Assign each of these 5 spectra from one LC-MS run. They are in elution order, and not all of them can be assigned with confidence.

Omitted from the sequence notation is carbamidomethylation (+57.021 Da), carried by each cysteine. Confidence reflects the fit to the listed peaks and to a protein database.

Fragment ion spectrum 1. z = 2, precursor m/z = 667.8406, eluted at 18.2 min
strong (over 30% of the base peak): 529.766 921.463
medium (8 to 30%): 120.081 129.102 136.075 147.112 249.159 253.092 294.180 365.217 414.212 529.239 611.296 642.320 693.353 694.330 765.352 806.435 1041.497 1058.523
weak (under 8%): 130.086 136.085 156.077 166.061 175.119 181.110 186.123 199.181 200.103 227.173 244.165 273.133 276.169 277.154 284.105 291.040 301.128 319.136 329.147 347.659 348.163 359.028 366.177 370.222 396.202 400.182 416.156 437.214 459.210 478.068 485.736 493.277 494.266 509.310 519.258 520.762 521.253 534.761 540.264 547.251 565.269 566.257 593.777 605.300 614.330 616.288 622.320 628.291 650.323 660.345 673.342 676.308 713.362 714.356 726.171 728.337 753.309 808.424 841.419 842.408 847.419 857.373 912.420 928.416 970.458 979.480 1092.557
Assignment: LYHDIAQ[Deamidated]QAFK - about even, 60%; LYHDIAQQ[Deamidated]AFK - less likely, 35%
Positional isomers that this scan does not fully resolve.
Fragment assignments for the leading candidate:
m/z 120.081: F immonium
m/z 129.102: y1-H2O
m/z 130.086: y1-NH3
m/z 136.075: Y immonium
m/z 147.112: y1
m/z 200.103: QA internal
m/z 249.159: a2
m/z 253.092: HD internal
m/z 273.133: YH-CO internal
m/z 276.169: y2-H2O
m/z 277.154: b2
m/z 294.180: y2
m/z 301.128: YH internal
m/z 329.147: AQ[Deamidated]Q internal
m/z 365.217: y3
m/z 366.177: HDI internal
m/z 396.202: b3-H2O
m/z 400.182: AQ[Deamidated]QA internal
m/z 414.212: b3
m/z 416.156: YHD internal
m/z 437.214: HDIA internal
m/z 485.736: b8++
m/z 493.277: y4
m/z 520.762: y9-H2O++
m/z 521.253: b9++
m/z 529.239: b4
m/z 529.766: y9++
m/z 611.296: y10++
m/z 614.330: a5
m/z 622.320: y5
m/z 642.320: b5
m/z 693.353: y6
m/z 713.362: b6
m/z 806.435: y7
m/z 842.408: b7
m/z 921.463: y8
m/z 970.458: b8
m/z 1041.497: b9
m/z 1058.523: y9

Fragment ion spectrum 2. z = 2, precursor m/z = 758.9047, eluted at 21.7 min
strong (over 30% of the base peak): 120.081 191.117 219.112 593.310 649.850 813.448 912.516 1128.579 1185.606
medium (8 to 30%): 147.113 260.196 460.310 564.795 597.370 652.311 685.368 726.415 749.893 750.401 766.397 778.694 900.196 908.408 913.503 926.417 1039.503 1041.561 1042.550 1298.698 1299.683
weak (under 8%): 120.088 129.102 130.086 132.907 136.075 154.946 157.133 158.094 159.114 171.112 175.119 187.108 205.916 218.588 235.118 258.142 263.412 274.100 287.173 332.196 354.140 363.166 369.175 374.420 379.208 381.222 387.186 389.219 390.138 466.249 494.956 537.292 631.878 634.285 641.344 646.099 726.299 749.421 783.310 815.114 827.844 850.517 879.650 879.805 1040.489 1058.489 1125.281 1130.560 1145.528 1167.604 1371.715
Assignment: FAIGSQ[Deamidated]VSEHSIIK - almost certain, 99%
Cleavages seen: 12 of 13
Fragment assignments:
m/z 120.081: F immonium
m/z 129.102: y1-H2O
m/z 130.086: y1-NH3
m/z 147.113: y1
m/z 159.114: VS-CO internal
m/z 171.112: IG internal
m/z 187.108: VS internal
m/z 191.117: a2
m/z 219.112: b2
m/z 260.196: y2
m/z 332.196: b3
m/z 354.140: SEH internal
m/z 387.186: IGSQ[Deamidated] internal
m/z 389.219: b4
m/z 460.310: y4
m/z 564.795: y10++
m/z 593.310: y11++
m/z 597.370: y5
m/z 641.344: y12-NH3++
m/z 649.850: y12++
m/z 685.368: y13++
m/z 726.415: y6
m/z 749.893: precursor-H2O++
m/z 750.401: precursor-NH3++
m/z 813.448: y7
m/z 912.516: y8
m/z 1041.561: y9
m/z 1128.579: y10
m/z 1167.604: y11-H2O
m/z 1185.606: y11
m/z 1298.698: y12

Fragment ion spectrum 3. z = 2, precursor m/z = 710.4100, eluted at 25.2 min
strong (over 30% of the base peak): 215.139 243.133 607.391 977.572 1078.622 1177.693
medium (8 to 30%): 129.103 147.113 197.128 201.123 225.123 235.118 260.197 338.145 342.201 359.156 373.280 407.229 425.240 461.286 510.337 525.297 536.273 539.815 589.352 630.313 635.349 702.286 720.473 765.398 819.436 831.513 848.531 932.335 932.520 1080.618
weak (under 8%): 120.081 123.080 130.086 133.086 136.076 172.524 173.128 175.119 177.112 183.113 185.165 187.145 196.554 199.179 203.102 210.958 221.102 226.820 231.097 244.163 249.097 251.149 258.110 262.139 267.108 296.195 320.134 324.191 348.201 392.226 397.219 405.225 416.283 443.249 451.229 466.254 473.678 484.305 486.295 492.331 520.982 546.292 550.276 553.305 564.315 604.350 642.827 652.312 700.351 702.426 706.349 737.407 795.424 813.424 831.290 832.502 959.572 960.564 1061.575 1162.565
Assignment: ELVTQ[Deamidated]QLPHLLK - highly likely, 95%
Cleavages seen: 10 of 11
Fragment assignments:
m/z 129.103: y1-H2O
m/z 130.086: y1-NH3
m/z 147.113: y1
m/z 173.128: VT-CO internal
m/z 183.113: VT-H2O internal
m/z 201.123: VT internal
m/z 203.102: TQ[Deamidated]-CO internal
m/z 215.139: a2
m/z 225.123: b2-H2O
m/z 231.097: TQ[Deamidated] internal
m/z 235.118: PH internal
m/z 243.133: b2
m/z 251.149: HL internal
m/z 260.197: y2
m/z 324.191: b3-H2O
m/z 342.201: b3
m/z 348.201: LPH internal
m/z 359.156: TQ[Deamidated]Q internal
m/z 373.280: y3
m/z 425.240: b4-H2O
m/z 443.249: b4
m/z 461.286: LPHL internal
m/z 492.331: y4-H2O
m/z 510.337: y4
m/z 539.815: y9++
m/z 589.352: y10++
m/z 607.391: y5
m/z 700.351: b6
m/z 720.473: y6
m/z 795.424: b7-H2O
m/z 831.513: y7-NH3
m/z 848.531: y7
m/z 977.572: y8
m/z 1078.622: y9
m/z 1177.693: y10

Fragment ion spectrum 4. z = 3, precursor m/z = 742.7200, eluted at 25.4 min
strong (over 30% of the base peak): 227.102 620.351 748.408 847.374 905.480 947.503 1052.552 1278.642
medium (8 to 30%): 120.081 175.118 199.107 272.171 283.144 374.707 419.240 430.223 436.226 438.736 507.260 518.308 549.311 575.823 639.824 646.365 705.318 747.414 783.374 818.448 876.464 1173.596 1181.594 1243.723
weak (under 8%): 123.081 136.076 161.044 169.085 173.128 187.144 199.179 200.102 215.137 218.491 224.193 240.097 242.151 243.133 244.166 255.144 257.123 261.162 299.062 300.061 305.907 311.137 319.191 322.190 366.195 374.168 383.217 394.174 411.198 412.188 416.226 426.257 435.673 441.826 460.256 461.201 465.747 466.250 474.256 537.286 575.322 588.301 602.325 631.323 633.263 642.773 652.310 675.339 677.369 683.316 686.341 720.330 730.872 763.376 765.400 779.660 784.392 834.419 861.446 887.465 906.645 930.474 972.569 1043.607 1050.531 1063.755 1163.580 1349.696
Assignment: ALHNLAQQAPEFSATQVFPR picked at isotope +1 - highly likely, 90%
Cleavages seen: 17 of 19
Fragment assignments:
m/z 120.081: F immonium
m/z 175.118: y1
m/z 199.107: PE-CO internal
m/z 200.102: AQ internal
m/z 227.102: PE internal
m/z 255.144: y2-NH3
m/z 257.123: QQ internal
m/z 272.171: y2
m/z 322.190: b3
m/z 366.195: b7-NH3++
m/z 374.168: PEF internal
m/z 374.707: b7++
m/z 419.240: y3
m/z 430.223: b8-NH3++
m/z 436.226: b4
m/z 438.736: b8++
m/z 461.201: PEFS internal
m/z 465.747: b9-NH3++
m/z 466.250: b9-NH3++ isotope
m/z 474.256: b9++
m/z 518.308: y4
m/z 549.311: b5
m/z 620.351: b6
m/z 639.824: y11++
m/z 646.365: y5
m/z 675.339: y12++
m/z 730.872: b14-H2O++
m/z 747.414: y6
m/z 748.408: b7
m/z 818.448: y7
m/z 876.464: b8
m/z 887.465: y8-H2O
m/z 905.480: y8
m/z 930.474: b9-NH3
m/z 947.503: b9
m/z 1052.552: y9
m/z 1163.580: y10-H2O
m/z 1173.596: b11
m/z 1181.594: y10
m/z 1278.642: y11
m/z 1349.696: y12

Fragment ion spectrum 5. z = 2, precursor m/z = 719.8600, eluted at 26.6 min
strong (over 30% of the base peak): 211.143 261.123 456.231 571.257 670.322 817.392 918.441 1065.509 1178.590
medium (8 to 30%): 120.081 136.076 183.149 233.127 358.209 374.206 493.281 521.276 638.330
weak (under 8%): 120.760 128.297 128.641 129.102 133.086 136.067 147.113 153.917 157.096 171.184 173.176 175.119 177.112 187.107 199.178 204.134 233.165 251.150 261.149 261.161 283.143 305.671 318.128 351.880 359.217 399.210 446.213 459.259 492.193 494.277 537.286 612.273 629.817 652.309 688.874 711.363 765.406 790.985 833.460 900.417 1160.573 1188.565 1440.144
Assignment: YPLFTFVN[Deamidated]GHSR - almost certain, 99%
Cleavages seen: 10 of 11
Fragment assignments:
m/z 120.081: F immonium
m/z 136.076: Y immonium
m/z 175.119: y1
m/z 183.149: PL-CO internal
m/z 211.143: PL internal
m/z 233.127: a2
m/z 233.165: LF-CO internal
m/z 261.123: b2
m/z 261.161: LF internal
m/z 358.209: PLF internal
m/z 374.206: b3
m/z 399.210: y3
m/z 456.231: y4
m/z 459.259: PLFT internal
m/z 493.281: a4
m/z 521.276: b4
m/z 571.257: y5
m/z 629.817: y11-NH3++
m/z 638.330: y11++
m/z 652.309: y6-H2O
m/z 670.322: y6
m/z 817.392: y7
m/z 918.441: y8
m/z 1065.509: y9
m/z 1160.573: y10-H2O
m/z 1178.590: y10

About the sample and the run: Species sampled: Homo sapiens. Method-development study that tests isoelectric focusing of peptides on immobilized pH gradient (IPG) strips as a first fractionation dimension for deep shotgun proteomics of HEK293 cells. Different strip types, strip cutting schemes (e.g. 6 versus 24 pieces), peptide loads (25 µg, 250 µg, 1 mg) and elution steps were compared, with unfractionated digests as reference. The sample: run type: fraction series; strain: HEK293; material: cells; fraction: 19. The sample was digested using trypsin. The fragmentation method was HCD.